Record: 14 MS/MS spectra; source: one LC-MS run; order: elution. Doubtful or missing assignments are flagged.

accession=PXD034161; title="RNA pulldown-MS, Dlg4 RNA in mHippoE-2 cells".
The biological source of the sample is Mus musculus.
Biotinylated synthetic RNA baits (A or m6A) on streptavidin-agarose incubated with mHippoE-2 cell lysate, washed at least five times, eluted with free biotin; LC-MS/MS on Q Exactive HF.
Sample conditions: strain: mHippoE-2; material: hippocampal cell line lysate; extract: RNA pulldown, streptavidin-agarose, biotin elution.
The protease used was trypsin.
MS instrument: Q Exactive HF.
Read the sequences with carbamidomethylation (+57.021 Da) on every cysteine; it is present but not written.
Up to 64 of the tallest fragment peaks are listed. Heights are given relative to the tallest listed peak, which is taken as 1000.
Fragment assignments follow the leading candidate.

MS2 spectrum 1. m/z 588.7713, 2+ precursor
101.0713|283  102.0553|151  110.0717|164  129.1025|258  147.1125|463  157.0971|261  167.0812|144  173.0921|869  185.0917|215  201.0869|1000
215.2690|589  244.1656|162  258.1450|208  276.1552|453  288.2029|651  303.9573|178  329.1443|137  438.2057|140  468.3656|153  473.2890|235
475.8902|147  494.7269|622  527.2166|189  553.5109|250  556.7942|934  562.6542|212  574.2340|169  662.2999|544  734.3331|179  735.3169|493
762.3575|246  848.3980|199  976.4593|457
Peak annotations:
147.1125	y1 +K
276.1552	y2 +E
735.3169	y6
848.3980	y7 +L
976.4593	y8 +Q
201.0869	b2 +AE
329.1443	b3 +Q
129.1025	y1-H2O
258.1450	y2-H2O
173.0921	a2
101.0713	immonium Q
102.0553	immonium E
Call: AEQLSQEN(+0.98)EK
Certainty: 95%

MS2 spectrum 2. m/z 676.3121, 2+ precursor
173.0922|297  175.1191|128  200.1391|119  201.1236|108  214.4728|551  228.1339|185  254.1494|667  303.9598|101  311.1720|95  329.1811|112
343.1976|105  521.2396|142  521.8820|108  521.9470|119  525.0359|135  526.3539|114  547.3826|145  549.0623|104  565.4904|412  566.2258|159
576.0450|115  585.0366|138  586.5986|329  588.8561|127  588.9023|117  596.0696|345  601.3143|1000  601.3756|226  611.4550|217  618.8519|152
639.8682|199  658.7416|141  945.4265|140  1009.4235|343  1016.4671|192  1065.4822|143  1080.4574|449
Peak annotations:
175.1191	y1 +R
566.2258	y4 +EM(+15.99)N(+0.98)
1009.4235	y8
1080.4574	y9 +A
173.0922	b2 +AT
343.1976	b4 +VA
945.4265	y8-CH4SO
1016.4671	y9-CH4SO
254.1494	b3-H2O
Call: ATVASDQIEM(+15.99)N(+0.98)R
Certainty: 80%

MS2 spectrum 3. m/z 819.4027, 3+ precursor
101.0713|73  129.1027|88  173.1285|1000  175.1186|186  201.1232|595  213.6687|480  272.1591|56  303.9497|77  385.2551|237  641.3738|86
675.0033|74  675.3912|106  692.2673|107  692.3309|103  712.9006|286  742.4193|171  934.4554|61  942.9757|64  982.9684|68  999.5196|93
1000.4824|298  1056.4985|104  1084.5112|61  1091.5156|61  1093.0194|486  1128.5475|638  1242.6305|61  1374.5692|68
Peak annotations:
175.1186	y1 +R
385.2551	y3 +PL
641.3738	y5 +QQ
742.4193	y6 +T
999.5196	y8 +QE
942.9757	y15(2+)
1000.4824	y16(2+) +D
1093.0194	y18(2+) +GQ
201.1232	b2 +SL
272.1591	b3 +A
934.4554	y15-NH3(2+)
1084.5112	y18-NH3(2+)
173.1285	a2
101.0713	immonium Q
Call: SLAGQDQ(+0.98)EEQKLEQETQQPLR
Certainty: 35%
Other candidates: SLAGQDQEEQ(+0.98)KLEQETQQPLR (30%); SLAGQDQEEQKLEQ(+0.98)ETQQPLR (15%)

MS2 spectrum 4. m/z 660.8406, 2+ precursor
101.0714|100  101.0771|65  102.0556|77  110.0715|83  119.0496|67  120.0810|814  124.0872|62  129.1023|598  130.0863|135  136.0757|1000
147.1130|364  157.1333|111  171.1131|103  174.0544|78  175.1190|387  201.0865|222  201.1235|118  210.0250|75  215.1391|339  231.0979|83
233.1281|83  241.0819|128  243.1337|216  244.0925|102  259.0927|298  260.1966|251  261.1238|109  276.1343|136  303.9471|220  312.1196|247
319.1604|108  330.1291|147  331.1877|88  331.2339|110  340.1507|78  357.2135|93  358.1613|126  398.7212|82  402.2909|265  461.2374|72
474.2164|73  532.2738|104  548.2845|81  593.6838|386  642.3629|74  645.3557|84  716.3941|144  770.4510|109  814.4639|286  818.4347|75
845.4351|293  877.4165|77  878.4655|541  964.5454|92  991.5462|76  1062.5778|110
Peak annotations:
147.1130	y1 +K
260.1966	y2 +L
331.2339	y3 +A
878.4655	y8
991.5462	y9 +I
1062.5778	y10 +A
259.0927	b2 +EE
330.1291	b3 +A
129.1023	y1-H2O
130.0863	y1-NH3
814.4639	y8-CH4SO
241.0819	b2-H2O
312.1196	b3-H2O
102.0556	a1
231.0979	a2
Call: EEAISN(+0.98)M(+15.99)VVALK
Certainty: 95%

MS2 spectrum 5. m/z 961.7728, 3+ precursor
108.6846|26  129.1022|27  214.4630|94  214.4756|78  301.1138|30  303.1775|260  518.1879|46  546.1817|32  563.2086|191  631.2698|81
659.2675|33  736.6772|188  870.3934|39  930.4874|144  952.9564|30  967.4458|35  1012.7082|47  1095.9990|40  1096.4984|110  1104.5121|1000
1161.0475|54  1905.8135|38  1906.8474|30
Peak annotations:
303.1775	y2 +QR
1161.0475	y20(2+)
301.1138	b3 +NGE
563.2086	b5 +N(+0.98)F
870.3934	b8 +IPP
1104.5121	b20(2+)
546.1817	b5-NH3
659.2675	b6-NH3
1095.9990	b20-NH3(2+)
Call: NGEN(+0.98)FIPPENETQGSLRPPEEEDQR
Certainty: 40%
Other candidates: N(+0.98)GENFIPPENETQGSLRPPEEEDQR (15%)

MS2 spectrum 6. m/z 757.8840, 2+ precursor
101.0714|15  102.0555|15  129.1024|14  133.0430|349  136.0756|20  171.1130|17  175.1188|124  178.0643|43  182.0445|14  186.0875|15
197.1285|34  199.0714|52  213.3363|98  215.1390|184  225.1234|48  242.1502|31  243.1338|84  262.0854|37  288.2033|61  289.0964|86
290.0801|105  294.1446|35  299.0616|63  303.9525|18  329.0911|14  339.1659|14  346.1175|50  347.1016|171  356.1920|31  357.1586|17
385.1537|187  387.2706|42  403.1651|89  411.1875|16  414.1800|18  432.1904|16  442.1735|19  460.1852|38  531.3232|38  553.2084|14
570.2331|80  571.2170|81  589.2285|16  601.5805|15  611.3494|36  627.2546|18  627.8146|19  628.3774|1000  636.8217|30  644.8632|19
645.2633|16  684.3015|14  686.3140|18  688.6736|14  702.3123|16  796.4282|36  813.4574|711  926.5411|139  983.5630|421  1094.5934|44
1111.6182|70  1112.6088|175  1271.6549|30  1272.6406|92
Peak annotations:
813.4574	y6
926.5411	y7 +L
983.5630	y8 +G
1112.6088	y9 +Q(+0.98)
403.1651	b3 +DTW
589.2285	b5 +Q(+0.98)G
702.3123	b6 +L
129.1024	y1-H2O
796.4282	y6-NH3
1094.5934	y9-H2O
199.0714	b2-H2O
385.1537	b3-H2O
571.2170	b5-H2O
684.3015	b6-H2O
136.0756	immonium Y
Call: DTWQ(+0.98)GLYKDFLK
Certainty: 65%

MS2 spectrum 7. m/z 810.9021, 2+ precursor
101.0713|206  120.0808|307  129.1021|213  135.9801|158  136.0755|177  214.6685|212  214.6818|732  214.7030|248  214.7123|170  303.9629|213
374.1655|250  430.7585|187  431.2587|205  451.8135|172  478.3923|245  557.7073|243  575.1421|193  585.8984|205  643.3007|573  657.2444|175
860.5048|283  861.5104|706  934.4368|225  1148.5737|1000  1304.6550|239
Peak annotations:
934.4368	y8
1148.5737	y10 +TL
1304.6550	y12 +GV
374.1655	b4
129.1021	y1-H2O
101.0713	immonium Q
Call: STQGVTLTDLQ(+0.98)EAEK
Certainty: 80%

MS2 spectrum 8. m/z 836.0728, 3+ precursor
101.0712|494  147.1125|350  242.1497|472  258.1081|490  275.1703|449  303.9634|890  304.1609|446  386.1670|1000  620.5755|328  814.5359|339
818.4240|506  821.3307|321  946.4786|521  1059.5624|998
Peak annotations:
147.1125	y1 +K
275.1703	y2 +Q
818.4240	y7
946.4786	y8 +Q
1059.5624	y9 +L
821.3307	b7
242.1497	internal QI
258.1081	internal QE
386.1670	internal QQE
101.0712	immonium Q
Call: SEEM(+15.99)QTVQQEQILQETQ(+0.98)ALQK
Certainty: 80%
Other candidates: SEEM(+15.99)QTVQQEQILQETQALQ(+0.98)K (5%)

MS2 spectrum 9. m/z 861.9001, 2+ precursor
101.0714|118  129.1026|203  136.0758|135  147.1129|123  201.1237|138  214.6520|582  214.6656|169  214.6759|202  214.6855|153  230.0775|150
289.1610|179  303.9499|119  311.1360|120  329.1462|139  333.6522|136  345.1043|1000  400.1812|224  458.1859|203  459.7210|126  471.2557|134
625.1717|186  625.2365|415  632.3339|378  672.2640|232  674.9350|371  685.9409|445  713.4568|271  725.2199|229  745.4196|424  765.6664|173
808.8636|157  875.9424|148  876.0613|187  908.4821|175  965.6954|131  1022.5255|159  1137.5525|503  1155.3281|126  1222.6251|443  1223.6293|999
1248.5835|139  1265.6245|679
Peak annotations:
289.1610	y2 +NR
632.3339	y5 +TEL
745.4196	y6 +L
908.4821	y7 +Y
1022.5255	y8 +N
1137.5525	y9 +D
1265.6245	y10 +Q
230.0775	b2 +NN(+0.98)
345.1043	b3 +D
458.1859	b4 +L
1248.5835	y10-NH3
101.0714	immonium Q
136.0758	immonium Y
Call: NN(+0.98)DLQDNYLTELNR
Certainty: 55%
Other candidates: N(+0.98)NDLQDNYLTELNR (45%)

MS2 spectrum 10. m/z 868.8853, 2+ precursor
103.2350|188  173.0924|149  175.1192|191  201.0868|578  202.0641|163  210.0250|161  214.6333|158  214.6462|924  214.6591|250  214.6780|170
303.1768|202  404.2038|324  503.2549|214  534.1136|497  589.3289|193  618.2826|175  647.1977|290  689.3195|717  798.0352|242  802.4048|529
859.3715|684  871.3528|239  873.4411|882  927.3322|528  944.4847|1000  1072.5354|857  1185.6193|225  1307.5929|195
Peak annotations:
175.1192	y1 +R
303.1768	y2 +Q
503.2549	y4 +AE
618.2826	y5 +D
689.3195	y6 +A
802.4048	y7 +I
873.4411	y8 +A
Call: QCSN(+0.98)LEMAIADAEQR
Certainty: 75%
Other candidates: QCSNLEMAIADAEQR selected as M+1 (5%); Q(+0.98)CSNLEMAIADAEQR (5%)

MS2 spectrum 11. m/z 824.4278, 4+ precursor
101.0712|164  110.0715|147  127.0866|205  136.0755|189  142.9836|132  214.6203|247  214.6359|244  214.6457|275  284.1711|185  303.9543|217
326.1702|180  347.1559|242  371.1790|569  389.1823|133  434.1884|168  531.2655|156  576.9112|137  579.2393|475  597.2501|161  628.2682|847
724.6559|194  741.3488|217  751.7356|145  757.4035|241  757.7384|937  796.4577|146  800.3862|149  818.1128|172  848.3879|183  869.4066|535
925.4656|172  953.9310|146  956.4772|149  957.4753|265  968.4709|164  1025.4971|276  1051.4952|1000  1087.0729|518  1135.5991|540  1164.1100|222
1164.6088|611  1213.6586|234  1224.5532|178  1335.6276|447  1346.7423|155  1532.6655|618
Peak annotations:
284.1711	y2 +HK
1346.7423	y12
1087.0729	y20(2+)
1135.5991	y21(2+) +P
757.4035	y21(3+)
1164.1100	y22(2+) +G
628.2682	b6
741.3488	b7 +I
371.1790	b7(2+)
869.4066	b8 +Q
968.4709	b9 +V
1025.4971	b10 +G
101.0712	immonium Q
110.0715	immonium H
Call: HTSTSNIQVGPPELTAISN(+0.98)HVSSPLELSIHK
Certainty: 70%

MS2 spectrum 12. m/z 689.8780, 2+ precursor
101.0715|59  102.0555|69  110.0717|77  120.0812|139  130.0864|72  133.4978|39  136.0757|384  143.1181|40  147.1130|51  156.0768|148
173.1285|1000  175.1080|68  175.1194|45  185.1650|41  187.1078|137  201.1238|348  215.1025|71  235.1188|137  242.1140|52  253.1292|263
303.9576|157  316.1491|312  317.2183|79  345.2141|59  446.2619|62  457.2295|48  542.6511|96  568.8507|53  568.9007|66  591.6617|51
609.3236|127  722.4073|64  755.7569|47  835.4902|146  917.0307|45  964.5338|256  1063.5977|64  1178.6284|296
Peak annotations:
147.1130	y1 +K
317.2183	y3 +GI
446.2619	y4 +E
609.3236	y5 +Y
722.4073	y6 +I
835.4902	y7 +L
964.5338	y8 +E
1063.5977	y9 +V
1178.6284	y10 +D
201.1238	b2 +TV
316.1491	b3 +D
130.0864	y1-NH3
173.1285	a2
187.1078	internal VD-CO
215.1025	internal VD
457.2295	internal DVEL
102.0555	immonium E
136.0757	immonium Y
Call: TVDVELIYEGIK
Certainty: 99%

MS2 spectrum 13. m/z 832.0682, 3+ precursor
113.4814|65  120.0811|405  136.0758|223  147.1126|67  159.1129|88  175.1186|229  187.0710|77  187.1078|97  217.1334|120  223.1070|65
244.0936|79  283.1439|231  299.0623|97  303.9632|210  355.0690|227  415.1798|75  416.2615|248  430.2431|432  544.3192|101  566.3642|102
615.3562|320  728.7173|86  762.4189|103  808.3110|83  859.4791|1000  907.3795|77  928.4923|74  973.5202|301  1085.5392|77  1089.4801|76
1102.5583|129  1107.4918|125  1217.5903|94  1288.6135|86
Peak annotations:
175.1186	y1 +R
416.2615	y4 +GAL
544.3192	y5 +Q
615.3562	y6 +A
762.4189	y7 +F
859.4791	y8 +P
430.2431	y8(2+)
973.5202	y9 +N
1102.5583	y10 +E
1217.5903	y11 +D
1288.6135	y12 +A
187.1078	b2 +VS
808.3110	b9
907.3795	b10 +V
1107.4918	b12 +SL
1085.5392	y10-NH3
1089.4801	b12-H2O
159.1129	a2
187.0710	internal AD
244.0936	internal EN
415.1798	internal VADE
120.0811	immonium F
Call: VSN(+0.98)GAGSM(+15.99)SVSLVADENPFAQGALR
Certainty: 80%

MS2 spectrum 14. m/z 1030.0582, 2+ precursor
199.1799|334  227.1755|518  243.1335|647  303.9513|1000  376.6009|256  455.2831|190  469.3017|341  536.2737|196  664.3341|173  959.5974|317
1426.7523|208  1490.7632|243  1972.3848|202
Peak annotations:
536.2737	y4
664.3341	y5 +Q
1490.7632	y12
227.1755	b2 +LI
469.3017	b4 +LE
1426.7523	y12-CH4SO
199.1799	a2
455.2831	internal ILEV
Call: LILEVSELQQQLQLEM(+15.99)K selected as M+1
Certainty: 90%